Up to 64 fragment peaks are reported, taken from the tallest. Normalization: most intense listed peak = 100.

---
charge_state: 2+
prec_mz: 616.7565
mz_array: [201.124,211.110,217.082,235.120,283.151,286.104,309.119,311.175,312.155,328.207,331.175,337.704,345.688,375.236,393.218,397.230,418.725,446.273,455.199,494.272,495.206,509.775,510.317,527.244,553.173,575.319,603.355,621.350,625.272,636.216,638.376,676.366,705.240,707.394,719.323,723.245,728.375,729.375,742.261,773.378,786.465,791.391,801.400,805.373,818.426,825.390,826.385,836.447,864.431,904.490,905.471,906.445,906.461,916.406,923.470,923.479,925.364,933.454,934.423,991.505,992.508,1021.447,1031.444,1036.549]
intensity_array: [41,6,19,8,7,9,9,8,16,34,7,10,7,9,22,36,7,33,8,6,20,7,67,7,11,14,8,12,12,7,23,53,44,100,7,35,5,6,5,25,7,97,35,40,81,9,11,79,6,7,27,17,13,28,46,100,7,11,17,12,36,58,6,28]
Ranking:
* LSES[Phospho]QLS[Phospho]FR[Label:13C(6)] - 0.98
Formula: C40[13C]6H77N13O22P2
Intensity explained: 24%
Cleavages seen: 3 of 8
Protein match: RNA-binding protein 14 (RBM14, Q96PK6)
Taxon: Homo sapiens
Precursor neutral mass: 1231.498 Da
Order not fixed by the main ion series: L1-S2, E3-L6, F8-R9
Ions assigned:
| m/z | ion |
|---|---|
| 201.124 | b2 |
| 311.175 | y2-NH3 |
| 312.155 | b3-H2O |
| 328.207 | y2 |
| 397.230 | y3-H3PO4 |
| 495.206 | y3 |
| 510.317 | y4-H3PO4 |
| 527.244 | b5-H3PO4 |
| 638.376 | y5-H3PO4 |
| 719.323 | y5-NH3 |
| 805.373 | y6-H3PO4 |
| 934.423 | y7-H3PO4 |
| 1021.447 | y8-H3PO4 |

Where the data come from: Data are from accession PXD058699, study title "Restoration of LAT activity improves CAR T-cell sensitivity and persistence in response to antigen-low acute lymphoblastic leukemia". Sample origin: Homo sapiens. Protein digestion was performed with trypsin. The mass spectrometer was Q Exactive HF-X. Fragment peaks have been charge-reduced to 1+ wherever their charge could be determined.